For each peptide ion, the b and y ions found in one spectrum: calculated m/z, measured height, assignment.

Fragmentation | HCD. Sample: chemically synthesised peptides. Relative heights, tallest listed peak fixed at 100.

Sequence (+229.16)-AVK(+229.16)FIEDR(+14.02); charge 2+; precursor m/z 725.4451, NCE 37
189.135 100 y1
301.207 16 b1
304.162 42 y2
400.276 8 b2
452.805 4 b4++
509.347 13 b5++
546.288 4 y4
573.868 7 b6++
575.345 5 y7++
631.381 49 b7++
693.357 7 y5
757.534 12 b3
904.602 7 b4
1017.686 6 b5
1050.615 5 y6
1146.729 18 b6
1149.683 6 y7
1261.756 36 b7

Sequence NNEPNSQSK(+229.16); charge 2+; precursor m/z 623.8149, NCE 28
229.093 52 b2
358.136 52 b3
376.276 14 y1
445.251 85 y6++
463.308 42 y2
509.772 12 y7++
591.366 13 y3
678.398 11 y4
792.441 5 y5
889.494 100 y6

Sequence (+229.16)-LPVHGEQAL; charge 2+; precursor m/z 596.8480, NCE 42
132.102 8 y1
203.139 3 y2
338.721 50 b4++
343.254 55 b1
367.232 50 b5++
431.753 34 b6++
495.782 11 b7++
531.301 1 b8++
539.375 100 b3
654.321 2 y6
676.434 7 b4
733.456 3 b5
862.498 2 b6

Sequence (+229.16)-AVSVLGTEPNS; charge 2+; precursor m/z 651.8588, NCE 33
220.093 23 y2
301.207 9 b1
317.146 100 y3
400.276 20 b2
487.308 23 b3
586.376 52 b4
699.460 41 b5
756.482 29 b6
857.529 30 b7
986.572 65 b8

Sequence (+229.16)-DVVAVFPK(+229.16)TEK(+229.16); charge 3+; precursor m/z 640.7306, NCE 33
345.197 37 b1
376.276 18 y1
444.266 26 b2
482.316 1 y4++
505.318 7 y2
530.842 100 y5++
543.334 26 b3
604.376 51 y6++
606.366 13 y3
614.371 38 b4
653.910 19 y7++
657.913 15 b8++
689.429 27 y8++
708.437 5 b9++
713.440 37 b5
738.963 23 y9++
772.958 10 b10++
788.497 15 y10++
860.508 19 b6
963.624 2 y4
1060.677 14 y5
1207.745 5 y6

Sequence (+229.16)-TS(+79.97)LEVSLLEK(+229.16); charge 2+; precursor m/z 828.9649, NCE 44
331.218 41 b1
376.276 100 y1
505.318 38 y2
618.402 33 y3
731.486 14 y4
740.343 7 b4
818.518 25 y5
917.587 8 y6
1046.630 7 y7